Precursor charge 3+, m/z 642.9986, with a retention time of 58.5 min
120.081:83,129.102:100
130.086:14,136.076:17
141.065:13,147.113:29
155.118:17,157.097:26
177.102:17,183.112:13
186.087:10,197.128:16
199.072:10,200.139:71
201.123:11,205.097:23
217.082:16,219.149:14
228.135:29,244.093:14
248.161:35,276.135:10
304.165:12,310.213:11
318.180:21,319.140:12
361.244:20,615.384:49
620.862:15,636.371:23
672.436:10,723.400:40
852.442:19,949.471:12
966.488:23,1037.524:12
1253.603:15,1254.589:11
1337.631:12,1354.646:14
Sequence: GVIGFVTDTANESFQITK (confidence 0.99)
Molecular formula: C86H135N21O29
Calculated monoisotopic mass: 1925.9735 Da
Precursor mass error: +0.3 ppm
Share of listed intensity explained: 68%
Assigned peaks: 120.081 imm F; 129.102 a2; 130.086 y1-NH3; 147.113 y1; 157.097 b2; 177.102 int GF-CO; 183.112 int VT-H2O; 186.087 int AN; 199.072 int TD-H2O; 201.123 int VT; 205.097 int GF; 217.082 int TD; 244.093 int NE; 248.161 y2; 276.135 int FQ; 304.165 int GFV; 318.180 int IGF; 361.244 y3; 636.371 y5; 723.400 y6; 852.442 y7; 966.488 y8; 1037.524 y9; 1253.603 y11; 1337.631 y12-NH3; 1354.646 y12

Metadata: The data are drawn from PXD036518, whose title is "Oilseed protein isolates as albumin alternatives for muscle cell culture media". Experimental condition: organism: Brassica napus; material: rapeseed protein isolate; extract: alkaline extraction, acid precipitation, soluble at pH 7.2, ultrafiltration 3 kDa. The proteins were cleaved with trypsin. The measurements used Orbitrap Exploris 480 as the mass spectrometer and HCD for fragmentation.